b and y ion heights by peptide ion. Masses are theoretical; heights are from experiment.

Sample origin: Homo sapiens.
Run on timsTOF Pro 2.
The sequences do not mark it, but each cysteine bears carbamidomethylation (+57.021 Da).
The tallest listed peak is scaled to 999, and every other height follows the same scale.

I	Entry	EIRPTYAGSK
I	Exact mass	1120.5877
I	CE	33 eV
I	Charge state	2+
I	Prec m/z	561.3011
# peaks
291.166   580 [y(3)] | 399.235   794 [b(3)] | 525.267   521 [y(5)] | 597.336   546 [b(5)] |
626.314   819 [y(6)] | 723.367   427 [y(7)] | 760.399   504 [b(6)] | 831.436   384 [b(7)] |
879.468   965 [y(8)] | 888.457   999 [b(8)] | 975.489   879 [b(9)]

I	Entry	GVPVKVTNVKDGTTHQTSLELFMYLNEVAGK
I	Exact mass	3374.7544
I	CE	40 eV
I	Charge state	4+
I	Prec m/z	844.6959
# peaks
204.134   466 [y(2)] | 275.171   803 [y(3)] | 374.240   776 [y(4)] | 503.282   364 [y(5)] |
580.382   310 [b(6)] | 586.294   999 [y(10)^2+] | 617.325   736 [y(6)] | 730.409   405 [y(7)] |
767.423   594 [b(15)^2+] | 831.452   898 [b(16)^2+] | 881.976   628 [b(17)^2+] | 893.473   891 [y(8)] |
894.541   466 [b(9)] | 982.034   567 [b(19)^2+] | 1024.513   61 [y(9)] | 1046.555   479 [b(20)^2+] |
1103.097   533 [b(21)^2+] | 1120.057   67 [y(20)^2+] | 1171.582   263 [y(10)] | 1176.632   277 [b(22)^2+] |
1177.570   317 [y(21)^2+] | 1242.152   331 [b(23)^2+] | 1284.666   405 [y(11)] | 1413.708   203 [y(12)]

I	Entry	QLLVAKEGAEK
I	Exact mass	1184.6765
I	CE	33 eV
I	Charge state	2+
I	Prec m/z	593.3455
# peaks
355.234   769 [b(3)] | 404.214   999 [y(4)] | 661.352   907 [y(6)] | 732.389   987 [y(7)] |
831.457   999 [y(8)] | 944.541   620 [y(9)]

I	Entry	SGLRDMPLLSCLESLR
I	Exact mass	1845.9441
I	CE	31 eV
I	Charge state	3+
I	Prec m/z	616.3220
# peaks
375.235   728 [y(3)] | 379.187   564 [b(7)^2+] | 389.200   435 [y(6)^2+] | 414.246   649 [b(4)] |
432.716   806 [y(7)^2+] | 435.729   692 [b(8)^2+] | 492.271   856 [b(9)^2+] | 504.278   999 [y(4)] |
529.273   335 [b(5)] | 535.787   321 [b(10)^2+] | 594.326   435 [y(10)^2+] | 617.362   692 [y(5)] |
660.313   578 [b(6)] | 672.344   685 [b(12)^2+] | 736.865   878 [b(13)^2+] | 757.366   792 [b(7)] |
777.392   571 [y(6)] | 780.381   86 [b(14)^2+] | 864.424   628 [y(7)] | 870.450   999 [b(8)] |
977.508   400 [y(8)] | 983.534   364 [b(9)] | 1070.566   328 [b(10)] | 1090.593   228 [y(9)] |
1187.645   507 [y(10)] | 1230.597   314 [b(11)]

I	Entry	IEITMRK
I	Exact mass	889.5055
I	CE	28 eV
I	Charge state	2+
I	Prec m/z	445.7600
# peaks
243.134   504 [b(2)] | 303.214   164 [y(2)] | 356.218   265 [b(3)] | 434.254   195 [y(3)] |
535.302   400 [y(4)] | 648.386   999 [y(5)] | 777.429   618 [y(6)]

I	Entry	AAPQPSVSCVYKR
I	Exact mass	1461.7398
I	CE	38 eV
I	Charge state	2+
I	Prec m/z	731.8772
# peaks
725.376   448 [y(5)] | 812.408   999 [y(6)] | 997.477   637 [b(10)] | 1095.562   517 [y(9)] |
1160.541   379 [b(11)] | 1223.620   620 [y(10)]

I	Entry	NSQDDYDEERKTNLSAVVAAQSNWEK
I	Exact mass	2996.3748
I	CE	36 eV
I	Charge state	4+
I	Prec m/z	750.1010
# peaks
330.141   281 [b(3)] | 462.235   291 [y(3)] | 576.278   389 [y(4)] | 663.310   277 [y(5)] |
723.258   249 [b(6)] | 791.368   230 [y(6)] | 862.405   394 [y(7)] | 933.442   999 [y(8)] |
933.909   450 [b(16)^2+] | 983.443   347 [b(17)^2+] | 1032.511   314 [y(9)] | 1032.977   980 [b(18)^2+] |
1068.496   216 [b(19)^2+] | 1289.648   197 [y(12)]

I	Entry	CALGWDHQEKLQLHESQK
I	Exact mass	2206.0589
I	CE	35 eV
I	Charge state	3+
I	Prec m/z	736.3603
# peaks
345.159   953 [b(3)] | 362.203   518 [y(3)] | 402.181   407 [b(4)] | 491.769   999 [y(8)^2+] |
588.260   777 [b(5)] | 613.275   444 [b(10)^2+] | 684.367   740 [y(11)^2+] | 741.389   712 [y(6)] |
810.410   712 [y(13)^2+] | 903.450   953 [y(14)^2+] | 923.439   111 [b(15)^2+] | 931.961   592 [y(15)^2+] |
988.503   916 [y(16)^2+]